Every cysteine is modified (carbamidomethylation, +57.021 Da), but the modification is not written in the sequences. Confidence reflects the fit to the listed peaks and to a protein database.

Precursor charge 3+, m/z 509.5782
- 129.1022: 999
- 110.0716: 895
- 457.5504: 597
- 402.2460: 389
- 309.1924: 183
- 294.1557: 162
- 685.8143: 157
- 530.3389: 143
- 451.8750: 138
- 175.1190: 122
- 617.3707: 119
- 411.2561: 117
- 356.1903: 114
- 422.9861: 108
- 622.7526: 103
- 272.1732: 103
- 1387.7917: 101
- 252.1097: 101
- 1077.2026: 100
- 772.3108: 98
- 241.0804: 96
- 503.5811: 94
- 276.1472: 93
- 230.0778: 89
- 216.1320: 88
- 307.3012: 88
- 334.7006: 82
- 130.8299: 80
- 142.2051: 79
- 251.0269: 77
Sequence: GVHNDEEESKNIR
Estimated confidence: near certain, 99%
Alternatives: none close
Modifications: none | Formula: C61H99N21O25 | Theoretical neutral mass: 1525.7121 Da | Bond coverage: 6 of 12 | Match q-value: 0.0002 | Residues whose order the peaks leave open: G1-V2, N4-E8, N11-I12
Matched peaks:
ion	m/z
a2	129.10
immonium H	110.07
y11+++	457.55
y3	402.25
y5++	309.19
b3	294.16
y11++	685.81
y4	530.34
y1	175.12
y5	617.37
internal HN	252.11
p-H2O+++	503.58
b3-H2O	276.15
internal ND	230.08
internal SK	216.13

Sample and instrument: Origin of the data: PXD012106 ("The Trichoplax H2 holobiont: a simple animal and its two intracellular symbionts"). This sample is of Trichoplax sp. H2 origin. Recorded for this sample: material: whole animals. Proteins were subjected to digestion with trypsin. Recorded with HCD fragmentation (instrument: Q Exactive).